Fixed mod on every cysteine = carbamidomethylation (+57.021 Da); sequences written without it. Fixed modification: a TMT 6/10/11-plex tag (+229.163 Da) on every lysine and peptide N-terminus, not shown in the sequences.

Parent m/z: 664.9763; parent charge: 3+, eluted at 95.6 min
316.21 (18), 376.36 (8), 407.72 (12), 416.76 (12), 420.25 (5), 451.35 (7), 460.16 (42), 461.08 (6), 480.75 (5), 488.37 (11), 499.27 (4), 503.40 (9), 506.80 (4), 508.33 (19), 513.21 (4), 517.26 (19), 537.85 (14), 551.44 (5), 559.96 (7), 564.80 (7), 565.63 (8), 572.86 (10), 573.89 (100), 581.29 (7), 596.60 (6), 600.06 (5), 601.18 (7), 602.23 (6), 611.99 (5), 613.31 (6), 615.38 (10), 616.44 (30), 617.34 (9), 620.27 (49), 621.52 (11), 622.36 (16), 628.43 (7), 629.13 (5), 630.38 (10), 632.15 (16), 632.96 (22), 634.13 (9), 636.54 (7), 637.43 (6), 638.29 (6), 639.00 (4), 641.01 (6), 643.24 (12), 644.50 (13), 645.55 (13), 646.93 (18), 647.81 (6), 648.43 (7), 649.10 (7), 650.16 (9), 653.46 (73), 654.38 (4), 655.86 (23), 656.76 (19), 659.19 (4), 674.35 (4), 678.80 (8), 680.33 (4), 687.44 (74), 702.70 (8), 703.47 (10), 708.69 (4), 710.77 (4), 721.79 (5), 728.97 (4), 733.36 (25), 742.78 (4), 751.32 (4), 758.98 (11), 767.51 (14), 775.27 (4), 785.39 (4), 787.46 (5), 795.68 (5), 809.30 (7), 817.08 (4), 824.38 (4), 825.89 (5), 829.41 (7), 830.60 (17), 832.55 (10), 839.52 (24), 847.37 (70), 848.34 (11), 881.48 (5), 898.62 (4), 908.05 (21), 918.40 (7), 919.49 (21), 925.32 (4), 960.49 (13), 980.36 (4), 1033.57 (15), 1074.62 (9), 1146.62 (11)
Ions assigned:
316.21  y2
460.16  y4
620.27  y5
733.36  y6
847.37  y7
960.49  y8
480.75  y8(2+)
1074.62  y9
537.85  y9(2+)
581.29  y10(2+)
817.08  y15(2+)
503.40  b3
616.44  b4
703.47  b5
832.55  b6
919.49  b7
1033.57  b8
517.26  b8(2+)
1146.62  b9
573.89  b9(2+)
687.44  b11(2+)
767.51  b12(2+)
839.52  b14(2+)
908.05  b15(2+)
829.41  y7-H2O
508.33  b8-H2O(2+)
830.60  b14-H2O(2+)
461.08  y4+i
617.34  b4+i
848.34  y7+i
Best candidate: MAAISESNINLCGSHC, 99%
Chemical formula: C77[13C]4H134N23[15N]O28S3; Precursor mass error: +0.2 ppm; Share of listed intensity explained: 53%; Backbone bonds with an ion: 13 of 15; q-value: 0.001; Source protein: Transketolase (TKT, P29401); Observed mass: 1991.907 Da; Specificity: one end was not made by the enzyme; Order not shown by the fragments: G13-S14

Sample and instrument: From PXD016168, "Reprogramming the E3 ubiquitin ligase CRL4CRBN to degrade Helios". The material is from Homo sapiens. The study develops small-molecule molecular glues that reprogram the CRL4-CRBN E3 ligase to degrade the Treg transcription factor Helios. Global proteomics in Jurkat cells treated with DMSO (triplicate) or 1 µM of compound ALV1 or ALV2 for 4 hours assesses degradation selectivity, with all conditions multiplexed in one TMT 11-plex pool analysed as 24 fractions. The sample: run type: fraction series; strain: Jurkat; material: cells; health: T-cell acute lymphoblastic leukemia cell line; time: 4 hours; tmt channels: vehicle (DMSO) x3, ALV1 1 µM, ALV2 1 µM; fraction: 12. Enzymatic digestion was performed using trypsin. Mass spectrometer Orbitrap Fusion Lumos, fragmentation CID. Expect fragment mass errors of up to 0.5 m/z.